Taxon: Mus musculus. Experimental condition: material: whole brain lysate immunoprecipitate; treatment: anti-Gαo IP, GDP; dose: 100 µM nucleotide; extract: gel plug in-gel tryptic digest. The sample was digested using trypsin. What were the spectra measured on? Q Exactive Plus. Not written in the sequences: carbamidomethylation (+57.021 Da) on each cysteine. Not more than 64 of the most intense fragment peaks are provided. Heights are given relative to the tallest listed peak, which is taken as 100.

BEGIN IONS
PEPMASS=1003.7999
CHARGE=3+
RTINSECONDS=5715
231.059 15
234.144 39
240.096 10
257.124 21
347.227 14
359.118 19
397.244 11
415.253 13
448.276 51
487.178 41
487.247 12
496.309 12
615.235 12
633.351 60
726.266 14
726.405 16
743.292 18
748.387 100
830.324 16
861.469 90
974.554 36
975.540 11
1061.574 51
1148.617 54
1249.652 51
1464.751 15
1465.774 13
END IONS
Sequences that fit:
* DDQQQGASLGTSQDNSQTSSLIDGQTLSK (99%)
Modifications: none
Elemental formula: C119H197N37O54
Monoisotopic mass: 3008.3807 Da
Precursor mass error: -0.9 ppm
Intensity explained: 88%
Bonds covered: 17 of 28
Protein: Long-chain-fatty-acid--CoA ligase ACSBG1 (Acsbg1, Q99PU5)
Location: 23-51
Organism: Mus musculus
Order not fixed by the main ion series: G6-A7, L9-N15, S16-Q17, G24-Q25, S28-K29
Annotated peaks:
- 748.387: y7
- 861.469: y8
- 633.351: y6
- 1148.617: y11
- 448.276: y4
- 1249.652: y12
- 1061.574: y10
- 487.178: b4
- 234.144: y2
- 974.554: y9
- 257.124: int(QQ)
- 359.118: b3
- 743.292: b7
- 830.324: b8
- 1464.751: y14
- 231.059: b2
- 347.227: y3
- 726.266: b7-NH3
- 615.235: b5